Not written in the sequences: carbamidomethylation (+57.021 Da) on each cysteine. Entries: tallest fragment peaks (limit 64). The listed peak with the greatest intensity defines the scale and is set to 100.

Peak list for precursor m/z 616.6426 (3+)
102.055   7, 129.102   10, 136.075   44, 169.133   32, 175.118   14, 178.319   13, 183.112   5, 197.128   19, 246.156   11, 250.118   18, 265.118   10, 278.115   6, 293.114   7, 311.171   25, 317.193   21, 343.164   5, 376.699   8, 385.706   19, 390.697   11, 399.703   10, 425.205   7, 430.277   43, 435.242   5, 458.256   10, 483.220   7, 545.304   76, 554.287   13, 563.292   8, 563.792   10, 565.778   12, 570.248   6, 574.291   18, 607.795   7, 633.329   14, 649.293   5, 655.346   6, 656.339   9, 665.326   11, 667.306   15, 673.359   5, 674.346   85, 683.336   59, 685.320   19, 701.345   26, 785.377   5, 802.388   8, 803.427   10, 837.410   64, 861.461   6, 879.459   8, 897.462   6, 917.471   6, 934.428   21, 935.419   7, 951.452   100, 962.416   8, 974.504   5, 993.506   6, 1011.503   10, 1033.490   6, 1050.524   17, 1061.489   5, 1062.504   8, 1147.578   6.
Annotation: 175.118 [y1 +R] | 246.156 [y2 +A] | 317.193 [y3 +A] | 430.277 [y4 +L] | 545.304 [y5 +D] | 674.346 [y6 +E] | 837.410 [y7 +Y] | 951.452 [y8 +N] | 1050.524 [y9 +V] | 1147.578 [y10 +P] | 574.291 [y10(2+)] | 701.345 [b6] | 399.703 [b7(2+) +P] | 897.462 [b8 +V] | 1011.503 [b9 +N] | 656.339 [y6-H2O] | 934.428 [y8-NH3] | 1033.490 [y9-NH3] | 565.778 [y10-NH3(2+)] | 483.220 [b4-H2O] | 570.248 [b5-H2O] | 683.336 [b6-H2O] | 390.697 [b7-H2O(2+)] | 879.459 [b8-H2O] | 993.506 [b9-H2O] | 102.055 [a1] | 169.133 [internal PV-CO] | 197.128 [internal PV] | 250.118 [internal NY-CO] | 265.118 [internal YE-CO] | 278.115 [internal NY] | 293.114 [internal YE] | 311.171 [internal PVN] | 136.075 [Y immonium]
ID: ENKESLPVNYEDLAAR [99%]
Chemical formula: C79H126N22O29
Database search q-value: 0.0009
From protein: DNA replication licensing factor mcm2 (mcm2, P55861)
Residues: 210-225
Taxon: Xenopus laevis

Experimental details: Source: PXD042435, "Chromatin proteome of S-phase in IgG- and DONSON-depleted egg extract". Species: Xenopus laevis. Sample details: material: egg extract replicating chromatin; fraction: band 06. Protease used: trypsin. Note that the instrument was Orbitrap Fusion Lumos.